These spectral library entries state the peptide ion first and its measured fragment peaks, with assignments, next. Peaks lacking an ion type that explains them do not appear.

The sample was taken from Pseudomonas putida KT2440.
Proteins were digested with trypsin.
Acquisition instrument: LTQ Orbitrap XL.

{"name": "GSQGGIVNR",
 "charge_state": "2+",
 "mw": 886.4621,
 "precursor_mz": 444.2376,
 "msms": [[84.04, 12, "Q-NH3 immonium"], [86.10, 24, "L/I immonium"], [101.07, 89, "Q immonium"], [117.07, 13, "a2"], [127.05, 7, "b2-H2O"], [145.06, 12, "b2"], [175.12, 36, "y1"], [255.11, 3, "b3-H2O"], [289.16, 22, "y2"], [388.23, 50, "y3"], [558.34, 25, "y5"], [615.36, 100, "y6"], [726.38, 7, "y7-NH3"]]}
Estimated confidence: secure

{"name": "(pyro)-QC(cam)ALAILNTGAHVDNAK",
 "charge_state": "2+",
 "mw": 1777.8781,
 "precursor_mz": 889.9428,
 "msms": [[129.10, 2, "y1-H2O"], [272.07, 3, "b2"], [343.11, 75, "b3"], [428.20, 20, "a4"], [447.22, 3, "y4"], [456.19, 86, "b4"], [527.23, 100, "b5"], [640.31, 18, "b6"], [683.34, 6, "y6"], [811.40, 12, "y8"], [912.45, 11, "y9"], [1026.49, 39, "y10"], [1122.55, 2, "y11-NH3"], [1139.57, 62, "y11"], [1252.66, 31, "y12"], [1323.69, 15, "y13"]]}
Estimated confidence: secure